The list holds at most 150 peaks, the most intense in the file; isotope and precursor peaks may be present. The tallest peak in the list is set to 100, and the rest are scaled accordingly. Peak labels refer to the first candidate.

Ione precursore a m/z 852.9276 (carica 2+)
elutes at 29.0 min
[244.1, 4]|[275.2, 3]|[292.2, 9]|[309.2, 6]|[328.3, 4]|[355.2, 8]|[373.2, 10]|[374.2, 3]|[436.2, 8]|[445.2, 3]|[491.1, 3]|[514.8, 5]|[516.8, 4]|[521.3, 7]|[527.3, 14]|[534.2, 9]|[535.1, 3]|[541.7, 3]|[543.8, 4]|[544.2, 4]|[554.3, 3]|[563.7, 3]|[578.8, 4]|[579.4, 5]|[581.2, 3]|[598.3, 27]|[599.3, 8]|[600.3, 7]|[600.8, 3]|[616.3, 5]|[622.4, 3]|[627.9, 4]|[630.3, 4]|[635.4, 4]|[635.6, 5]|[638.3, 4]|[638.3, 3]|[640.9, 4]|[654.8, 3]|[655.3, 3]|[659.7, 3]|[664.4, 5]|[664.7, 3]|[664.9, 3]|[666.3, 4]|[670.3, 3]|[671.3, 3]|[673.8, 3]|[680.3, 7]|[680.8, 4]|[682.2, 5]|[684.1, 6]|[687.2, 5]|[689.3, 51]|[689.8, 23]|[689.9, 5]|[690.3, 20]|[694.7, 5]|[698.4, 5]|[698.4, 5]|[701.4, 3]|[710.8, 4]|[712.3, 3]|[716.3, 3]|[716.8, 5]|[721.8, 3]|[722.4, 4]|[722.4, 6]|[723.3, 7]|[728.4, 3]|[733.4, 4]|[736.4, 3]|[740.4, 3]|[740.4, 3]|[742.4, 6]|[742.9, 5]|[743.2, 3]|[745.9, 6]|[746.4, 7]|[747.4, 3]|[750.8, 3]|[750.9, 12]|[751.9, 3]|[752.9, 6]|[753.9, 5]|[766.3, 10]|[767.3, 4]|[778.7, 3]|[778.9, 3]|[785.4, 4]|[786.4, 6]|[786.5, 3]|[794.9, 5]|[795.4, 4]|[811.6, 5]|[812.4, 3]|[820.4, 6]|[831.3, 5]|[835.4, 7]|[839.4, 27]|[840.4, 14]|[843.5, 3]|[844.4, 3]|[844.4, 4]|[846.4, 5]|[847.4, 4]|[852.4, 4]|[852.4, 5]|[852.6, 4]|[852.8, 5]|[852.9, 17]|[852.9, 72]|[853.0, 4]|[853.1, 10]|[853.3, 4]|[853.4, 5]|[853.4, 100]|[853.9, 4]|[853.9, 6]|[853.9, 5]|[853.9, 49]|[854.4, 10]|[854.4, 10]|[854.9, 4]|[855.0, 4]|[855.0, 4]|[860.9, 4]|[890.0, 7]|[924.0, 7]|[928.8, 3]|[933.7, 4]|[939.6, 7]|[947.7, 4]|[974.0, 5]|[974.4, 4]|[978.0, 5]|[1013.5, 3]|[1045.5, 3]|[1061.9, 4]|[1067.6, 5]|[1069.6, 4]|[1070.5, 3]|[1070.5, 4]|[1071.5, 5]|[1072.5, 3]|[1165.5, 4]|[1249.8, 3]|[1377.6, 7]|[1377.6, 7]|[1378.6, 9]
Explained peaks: 292.2 is y2; 328.3 is b3; 436.2 is y4; 534.2 is y5-NH3 or b11++; 579.4 is b6-H2O; 638.3 is y6; 640.9 is y13++; 689.3 is y14++; 736.4 is b7-NH3; 745.9 is y15++; 766.3 is y8; 767.3 is y8 isotope; 939.6 is b9; 1067.6 is b11; 1377.6 is y14
Matches:
  LTIPTARSVGASDGSSW, 99%
Share of listed intensity explained: 13%
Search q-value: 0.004
Species: Homo sapiens
Observed mass: 1703.841 Da

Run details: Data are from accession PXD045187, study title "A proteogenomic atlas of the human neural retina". The sample under study is from Homo sapiens. Conditions of this sample: material: neural retina; clinical group: healthy (no visual impairment). Cleaved with chymotrypsin. The measurements were made on timsTOF Pro 2. Fragment masses are of low resolution, good to about 0.5 m/z.